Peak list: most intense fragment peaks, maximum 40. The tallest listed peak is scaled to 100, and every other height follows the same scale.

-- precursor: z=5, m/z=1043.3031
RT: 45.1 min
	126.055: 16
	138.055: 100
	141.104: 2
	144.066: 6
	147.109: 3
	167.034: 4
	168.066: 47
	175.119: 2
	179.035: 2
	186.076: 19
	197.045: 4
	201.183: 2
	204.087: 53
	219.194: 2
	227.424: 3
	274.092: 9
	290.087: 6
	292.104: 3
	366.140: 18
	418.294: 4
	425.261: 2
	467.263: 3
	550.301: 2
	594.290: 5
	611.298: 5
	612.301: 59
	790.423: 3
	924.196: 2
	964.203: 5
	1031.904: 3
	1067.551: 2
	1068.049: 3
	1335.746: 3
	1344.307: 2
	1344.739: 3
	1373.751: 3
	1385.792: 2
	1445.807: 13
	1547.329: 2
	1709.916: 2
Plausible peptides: {"[+304.2054]-IQEDEILLDK[+304.2054]NITEHIR, glycosylated (about 2524 Da of glycan, composition uncertain), taking the precursor as the M+1 isotope peak": 0.90}
Marked peaks:
ox HexNAc fragment	138.055
ox HexNAc fragment	144.066
ox HexNAc-2H2O	168.066
y1	175.119
ox HexNAc-H2O	186.076
ox HexNAc	204.087
ox HexHexNAc	366.140
b1	418.294
y3	425.261
b4	790.423
Y1+++	964.203
Y2+++	1031.904
b9	1373.751
Y1++	1445.807
Y2++	1547.329

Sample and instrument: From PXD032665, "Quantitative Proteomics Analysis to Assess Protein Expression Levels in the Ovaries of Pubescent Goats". Taxonomy: Capra hircus. Digestion enzyme: trypsin. These spectra were measured on Q Exactive HF.